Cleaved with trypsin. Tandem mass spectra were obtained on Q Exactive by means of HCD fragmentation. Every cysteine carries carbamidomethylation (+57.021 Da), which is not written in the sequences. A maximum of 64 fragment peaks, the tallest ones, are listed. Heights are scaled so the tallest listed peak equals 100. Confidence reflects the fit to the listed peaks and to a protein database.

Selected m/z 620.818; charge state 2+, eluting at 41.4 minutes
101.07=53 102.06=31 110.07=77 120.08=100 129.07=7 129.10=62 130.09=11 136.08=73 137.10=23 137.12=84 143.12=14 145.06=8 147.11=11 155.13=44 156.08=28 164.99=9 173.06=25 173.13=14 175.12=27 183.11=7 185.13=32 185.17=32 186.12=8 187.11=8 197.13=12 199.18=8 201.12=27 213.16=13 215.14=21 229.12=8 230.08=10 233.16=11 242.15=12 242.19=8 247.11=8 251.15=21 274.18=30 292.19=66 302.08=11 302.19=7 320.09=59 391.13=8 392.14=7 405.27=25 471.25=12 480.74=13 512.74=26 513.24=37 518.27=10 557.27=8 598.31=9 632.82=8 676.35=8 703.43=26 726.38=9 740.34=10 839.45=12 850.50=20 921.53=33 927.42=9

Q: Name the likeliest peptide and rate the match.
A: DGM[+15.9949]AFNALIHK[+8.0142]
Probability: 99%

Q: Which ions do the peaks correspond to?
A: 110.07 imm. H | 120.08 imm. F | 137.12 y(1)-H2O | 145.06 a(2) | 155.13 y(1) | 173.06 b(2) | 274.18 y(2)-H2O | 292.19 y(2) | 302.08 b(3)-H2O | 320.09 b(3) | 391.13 b(4) | 405.27 y(3) | 703.43 y(6) | 850.50 y(7) | 921.53 y(8)

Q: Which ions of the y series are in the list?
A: y1, y2, y3, y6, y7 and y8.

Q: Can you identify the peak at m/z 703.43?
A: The annotation at m/z 703.43 is y(6), which stands for the last 6 residues (NALIHK), charge 1+.